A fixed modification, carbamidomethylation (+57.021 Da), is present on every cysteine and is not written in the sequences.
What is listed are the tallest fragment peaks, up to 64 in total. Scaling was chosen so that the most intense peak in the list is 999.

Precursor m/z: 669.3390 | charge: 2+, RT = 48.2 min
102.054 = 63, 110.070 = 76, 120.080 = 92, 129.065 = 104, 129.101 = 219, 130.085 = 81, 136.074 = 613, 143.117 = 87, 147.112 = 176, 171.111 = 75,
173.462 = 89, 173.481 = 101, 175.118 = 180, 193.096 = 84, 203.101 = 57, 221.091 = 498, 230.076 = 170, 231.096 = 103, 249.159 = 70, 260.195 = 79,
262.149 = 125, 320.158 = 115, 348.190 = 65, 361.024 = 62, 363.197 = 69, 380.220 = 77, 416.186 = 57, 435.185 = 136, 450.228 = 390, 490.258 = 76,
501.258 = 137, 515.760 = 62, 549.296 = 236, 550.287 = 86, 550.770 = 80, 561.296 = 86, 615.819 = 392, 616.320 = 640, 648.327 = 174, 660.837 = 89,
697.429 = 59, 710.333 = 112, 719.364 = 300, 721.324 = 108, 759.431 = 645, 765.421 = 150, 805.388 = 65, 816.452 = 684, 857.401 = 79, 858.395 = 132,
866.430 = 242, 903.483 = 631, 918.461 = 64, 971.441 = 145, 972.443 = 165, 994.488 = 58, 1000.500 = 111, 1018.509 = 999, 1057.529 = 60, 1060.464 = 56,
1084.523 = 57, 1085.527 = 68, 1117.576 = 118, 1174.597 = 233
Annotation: 1018.51 = y10 | 816.45 = y8 | 759.43 = y7 | 903.48 = y9 | 136.07 = imm. Y | 221.09 = b2 | 450.23 = y4 | 549.30 = y5 | 1174.60 = y12 | 175.12 = y1 | 435.19 = b4 | 1117.58 = y11 | 320.16 = b3 | 1000.50 = y10-18 | 550.29 = y11-18^2 | 193.10 = a2 | 380.22 = y7^2 | 363.20 = y3
Best candidate: YGVDSGPIVSSTR (very strong)
Monoisotopic mass: 1336.6623 Da
Precursor error: +0.9 ppm
Bonds covered: 10 of 12
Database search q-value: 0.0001
Neutral mass: 1336.663 Da
Order taken from the database: P7-I8, S11-T12
Looks chimeric with: DNNQFASASLDR, charge 2, m/z 669.31; its peaks: 230.08 = b2 | 490.26 = y4 | 561.30 = y5 | 648.33 = y6 | 719.36 = y7 | 866.43 = y8 | 994.49 = y9

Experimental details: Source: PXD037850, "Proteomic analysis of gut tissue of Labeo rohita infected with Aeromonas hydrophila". Organism of origin: Labeo rohita. Sample details: material: intestine tissue; treatment: vehicle (PBS injection); time: 48 hours post infection. The proteins underwent trypsin digestion. The mass spectrometer used was Orbitrap Fusion, with HCD as the fragmentation method.